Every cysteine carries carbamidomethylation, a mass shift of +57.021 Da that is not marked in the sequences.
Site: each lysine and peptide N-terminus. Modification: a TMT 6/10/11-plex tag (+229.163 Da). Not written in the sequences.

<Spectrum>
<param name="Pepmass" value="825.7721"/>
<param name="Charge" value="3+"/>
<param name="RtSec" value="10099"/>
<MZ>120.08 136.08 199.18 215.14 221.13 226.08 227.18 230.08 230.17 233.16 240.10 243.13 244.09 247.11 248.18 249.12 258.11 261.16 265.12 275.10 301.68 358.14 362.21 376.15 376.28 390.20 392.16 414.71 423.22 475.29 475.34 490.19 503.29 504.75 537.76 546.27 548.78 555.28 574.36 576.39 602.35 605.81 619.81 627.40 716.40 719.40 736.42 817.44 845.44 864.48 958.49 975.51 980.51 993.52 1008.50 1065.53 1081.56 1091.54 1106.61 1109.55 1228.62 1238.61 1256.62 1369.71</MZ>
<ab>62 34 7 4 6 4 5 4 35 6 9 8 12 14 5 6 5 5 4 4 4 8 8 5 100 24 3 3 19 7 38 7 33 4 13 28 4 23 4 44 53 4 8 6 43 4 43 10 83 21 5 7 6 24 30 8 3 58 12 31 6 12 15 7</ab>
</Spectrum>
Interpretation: CIVNEYTFLLEQCTVK (high, 99%)
Mods: only the fixed ones | Molecular formula: C105[13C]8H181N23[15N]2O32S2 | Mass error: -0.4 ppm | Bonds covered: 15 of 15 | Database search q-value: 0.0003 | Observed mass: 2474.294 Da | Order not fixed by the main ion series: none
Labelled peaks: 120.08 Imm-F; 136.08 Imm-Y; 199.18 internal LL-CO; 215.14 internal LE-CO; 221.13 internal TF-CO; 226.08 internal NE-H2O; 227.18 internal LL; 230.17 tag ion; 233.16 internal FL-CO; 240.10 internal EQ-H2O; 243.13 internal LE; 244.09 internal NE; 247.11 internal YT-H2O; 249.12 internal TF; 258.11 internal EQ; 261.16 internal FL; 265.12 internal YT; 362.21 a1+; 376.28 y1+; 390.20 b1+; 475.29 a2+; 475.34 y2+; 503.29 b2+; 574.36 a3+; 576.39 y3+; 602.35 b3+; 716.40 b4+; 719.40 y4-NH3+; 736.42 y4+; 817.44 a5+; 845.44 b5+; 864.48 y5+; 975.51 y6-H2O+; 980.51 a6+; 993.52 y6+; 1008.50 b6+; 1081.56 a7+; 1091.54 b7-H2O+; 1106.61 y7+; 1109.55 b7+; 1228.62 a8+; 1238.61 b8-H2O+; 1256.62 b8+; 1369.71 b9+

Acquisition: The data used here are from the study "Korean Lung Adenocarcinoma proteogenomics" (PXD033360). The material is from Homo sapiens. Recorded for this sample: material: lung tissue; clinical group: never-smoker lung adenocarcinoma without EGFR or ALK alteration; extract: tryptic peptides, high-pH reversed-phase fraction, global proteome; fraction: 5. Digestion of the proteins employed trypsin. Spectra were acquired by HCD fragmentation; the instrument was Q Exactive.